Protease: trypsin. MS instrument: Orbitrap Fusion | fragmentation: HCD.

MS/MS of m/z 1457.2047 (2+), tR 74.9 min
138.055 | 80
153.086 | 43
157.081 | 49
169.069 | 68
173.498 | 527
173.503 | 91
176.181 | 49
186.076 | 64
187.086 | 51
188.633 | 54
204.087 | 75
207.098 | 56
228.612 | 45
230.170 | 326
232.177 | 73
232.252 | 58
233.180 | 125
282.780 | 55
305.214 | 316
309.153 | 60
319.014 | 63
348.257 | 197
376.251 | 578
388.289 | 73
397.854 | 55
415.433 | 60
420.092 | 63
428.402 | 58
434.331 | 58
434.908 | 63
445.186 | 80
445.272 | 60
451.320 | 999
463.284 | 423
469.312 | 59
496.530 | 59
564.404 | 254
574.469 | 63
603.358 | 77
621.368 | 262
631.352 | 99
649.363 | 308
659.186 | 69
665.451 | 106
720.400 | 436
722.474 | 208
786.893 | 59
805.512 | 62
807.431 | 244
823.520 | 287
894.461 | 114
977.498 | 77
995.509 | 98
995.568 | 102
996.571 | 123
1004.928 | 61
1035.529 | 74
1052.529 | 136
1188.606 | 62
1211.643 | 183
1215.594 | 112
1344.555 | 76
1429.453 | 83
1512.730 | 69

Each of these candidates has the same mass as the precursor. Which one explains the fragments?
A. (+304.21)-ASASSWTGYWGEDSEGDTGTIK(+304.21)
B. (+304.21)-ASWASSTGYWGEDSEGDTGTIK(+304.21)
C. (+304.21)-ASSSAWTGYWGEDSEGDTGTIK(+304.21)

The answer is B. Matched b and y ions per candidate: 14 for A, 17 for B and 14 for C.

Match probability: 0.99
Fragment annotation:
cleaved tag	305.214
a1	348.257
b1	376.251
b2-18	445.272
y1	451.320
b2	463.284
y2	564.404
a3	621.368
b3-18	631.352
b3	649.363
y3	665.451
b4	720.400
y4	722.474
y5-18	805.512
b5	807.431
y5	823.520
b6	894.461
b7-18	977.498
b7	995.509
y7	995.568
y7+i	996.571
b8	1052.529
y9	1211.643
b9	1215.594
y12	1512.730